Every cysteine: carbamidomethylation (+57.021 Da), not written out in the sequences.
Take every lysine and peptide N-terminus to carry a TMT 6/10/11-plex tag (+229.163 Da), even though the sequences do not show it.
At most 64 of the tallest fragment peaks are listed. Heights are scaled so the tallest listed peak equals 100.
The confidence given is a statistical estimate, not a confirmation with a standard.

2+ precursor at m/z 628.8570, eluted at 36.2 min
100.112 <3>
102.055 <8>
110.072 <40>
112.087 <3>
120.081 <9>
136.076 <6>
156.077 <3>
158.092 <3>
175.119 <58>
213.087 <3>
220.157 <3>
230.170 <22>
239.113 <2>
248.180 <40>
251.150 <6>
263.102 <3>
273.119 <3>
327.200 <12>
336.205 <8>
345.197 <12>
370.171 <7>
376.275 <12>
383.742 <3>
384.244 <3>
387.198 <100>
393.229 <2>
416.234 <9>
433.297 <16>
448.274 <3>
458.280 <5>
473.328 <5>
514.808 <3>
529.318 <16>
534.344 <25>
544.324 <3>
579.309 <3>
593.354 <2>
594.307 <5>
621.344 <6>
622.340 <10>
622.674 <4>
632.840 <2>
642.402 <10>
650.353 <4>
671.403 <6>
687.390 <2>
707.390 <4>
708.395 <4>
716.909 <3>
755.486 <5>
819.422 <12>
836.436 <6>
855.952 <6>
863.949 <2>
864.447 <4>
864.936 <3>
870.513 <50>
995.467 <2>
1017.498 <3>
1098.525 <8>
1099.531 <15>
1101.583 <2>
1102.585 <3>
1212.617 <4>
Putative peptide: DALLLDPDR (99%)
Mods: only the fixed ones | Elemental formula: C52[13C]4H94N13[15N]O18 | Precursor mass error: +1.5 ppm | Intensity explained: 46% | Bond coverage: 7 of 8 | Precursor neutral mass: 1255.699 Da | Order not shown by the fragments: P7-D8
Peak annotations: imm(R-17) = 112.09, y1-17 = 158.09, y1 = 175.12, internal DP = 213.09, whole tag = 230.17, y2-17 = 273.12, b1 = 345.20, y3-17 = 370.17, y3 = 387.20, b2 = 416.23, b3 = 529.32, b4 = 642.40, b5 = 755.49, b6 = 870.51

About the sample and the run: organism=Oceanidesulfovibrio marinus. Conditions of this sample: run type: fraction series; strain: CS1; material: cells. Proteins were subjected to digestion with trypsin. Spectra were acquired by HCD fragmentation; the instrument was Q Exactive Plus.